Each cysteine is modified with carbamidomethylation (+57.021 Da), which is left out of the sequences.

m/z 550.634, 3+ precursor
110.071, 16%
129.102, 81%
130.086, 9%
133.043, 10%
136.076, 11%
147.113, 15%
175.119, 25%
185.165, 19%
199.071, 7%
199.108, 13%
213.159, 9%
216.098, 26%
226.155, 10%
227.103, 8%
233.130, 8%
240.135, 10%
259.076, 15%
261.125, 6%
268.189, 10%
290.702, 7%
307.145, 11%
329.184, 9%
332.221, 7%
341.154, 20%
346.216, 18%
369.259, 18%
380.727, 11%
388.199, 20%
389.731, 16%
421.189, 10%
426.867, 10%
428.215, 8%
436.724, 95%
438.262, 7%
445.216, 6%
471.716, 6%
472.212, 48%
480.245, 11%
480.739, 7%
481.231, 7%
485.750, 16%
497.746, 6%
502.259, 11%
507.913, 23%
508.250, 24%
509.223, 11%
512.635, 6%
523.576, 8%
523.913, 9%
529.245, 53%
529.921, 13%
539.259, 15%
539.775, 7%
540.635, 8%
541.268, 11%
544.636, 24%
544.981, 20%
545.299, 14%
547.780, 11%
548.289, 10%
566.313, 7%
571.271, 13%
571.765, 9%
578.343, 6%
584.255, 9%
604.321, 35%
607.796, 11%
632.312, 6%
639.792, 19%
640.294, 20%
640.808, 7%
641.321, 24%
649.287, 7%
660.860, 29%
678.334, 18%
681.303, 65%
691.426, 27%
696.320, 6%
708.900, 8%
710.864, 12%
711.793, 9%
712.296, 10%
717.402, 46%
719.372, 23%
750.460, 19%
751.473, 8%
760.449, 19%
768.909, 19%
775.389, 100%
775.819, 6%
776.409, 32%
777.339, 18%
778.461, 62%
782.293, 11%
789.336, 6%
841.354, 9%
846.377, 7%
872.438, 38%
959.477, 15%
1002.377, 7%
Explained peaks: 175.119 [y1] | 678.334 [y5] | 775.389 [y6] | 388.199 [y6²⁺] | 872.438 [y7] | 436.724 [y7²⁺] | 959.477 [y8] | 480.245 [y8²⁺] | 641.321 [y11²⁺] | 719.372 [y12²⁺] | 768.909 [y13²⁺] | 213.159 [b2] | 369.259 [b3] | 691.426 [b6] | 346.216 [b6²⁺] | 778.461 [b7] | 389.731 [b7²⁺] | 438.262 [b8²⁺] | 428.215 [y7-NH3²⁺] | 632.312 [y11-H2O²⁺] | 710.864 [y12-NH3²⁺] | 760.449 [b7-H2O] | 380.727 [b7-H2O²⁺] | 185.165 [a2] | 750.460 [a7] | 544.636 [prec-H2O³⁺] | 133.043 [imm(C(cam))]
ID: LVRPPQSPPKNCTR (confident)
Mods: only the fixed ones
Calculated monoisotopic mass: 1648.8831 Da
Intensity explained: 38%
Neutral mass: 1648.880 Da

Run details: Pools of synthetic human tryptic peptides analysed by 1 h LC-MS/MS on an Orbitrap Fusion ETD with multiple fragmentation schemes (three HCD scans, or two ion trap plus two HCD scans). Recorded for this sample: run type: standard. For these spectra the fragmentation method was HCD. Material: synthetic peptides.